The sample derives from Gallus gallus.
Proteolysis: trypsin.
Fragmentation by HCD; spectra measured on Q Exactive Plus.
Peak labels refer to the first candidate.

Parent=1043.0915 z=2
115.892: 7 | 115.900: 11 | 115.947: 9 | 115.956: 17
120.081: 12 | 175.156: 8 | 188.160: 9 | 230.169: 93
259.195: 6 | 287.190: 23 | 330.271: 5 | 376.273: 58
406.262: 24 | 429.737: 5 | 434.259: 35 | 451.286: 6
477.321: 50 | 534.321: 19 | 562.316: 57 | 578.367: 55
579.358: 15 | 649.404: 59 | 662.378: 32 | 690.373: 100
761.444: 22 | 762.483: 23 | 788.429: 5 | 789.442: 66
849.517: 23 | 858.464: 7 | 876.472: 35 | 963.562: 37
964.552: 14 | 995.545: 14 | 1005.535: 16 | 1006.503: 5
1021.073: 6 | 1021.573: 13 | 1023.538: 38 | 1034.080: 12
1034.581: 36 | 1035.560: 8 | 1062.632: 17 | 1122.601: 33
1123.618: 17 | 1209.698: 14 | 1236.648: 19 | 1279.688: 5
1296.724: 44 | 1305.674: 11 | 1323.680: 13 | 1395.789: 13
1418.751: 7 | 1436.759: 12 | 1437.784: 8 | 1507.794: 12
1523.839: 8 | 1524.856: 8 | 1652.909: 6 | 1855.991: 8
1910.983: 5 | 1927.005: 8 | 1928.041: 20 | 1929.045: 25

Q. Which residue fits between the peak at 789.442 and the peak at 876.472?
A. The interval measures 87.030 and matches serine (S), residue mass 87.032.

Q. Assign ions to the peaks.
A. 690.373: b4, 230.169: intact tag, 789.442: b5, 649.404: y4, 376.273: y1, 562.316: b3, 578.367: y3, 477.321: y2, 1296.724: y10, 1023.538: b7, 963.562: y7, 1034.581: prec-NH3^2+, 434.259: b2, 876.472: b6, 1122.601: b8, 662.378: a4, 406.262: a2, 762.483: y5, 849.517: y6, 287.190: b1, 761.444: a5, 1236.648: b9, 534.321: a3, 1062.632: y8, 1005.535: b7-H2O, 995.545: a7, 1209.698: y9, 1323.680: b10, 1395.789: y11, 120.081: Imm-F, 1507.794: b12, 1034.080: prec-H2O^2+, 1436.759: b11, 1305.674: b10-H2O, 1523.839: y12, 1418.751: b11-H2O, 858.464: b6-H2O, 259.195: a1, 1006.503: b7-NH3, 1279.688: y10-NH3

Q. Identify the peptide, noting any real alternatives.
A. [TMT6plex]-GFQQVSFVNSIATTK[TMT6plex]
Confidence: 99%

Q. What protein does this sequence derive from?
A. DNA topoisomerase 2-alpha (TOP2A, O42130), residues 308 to 322.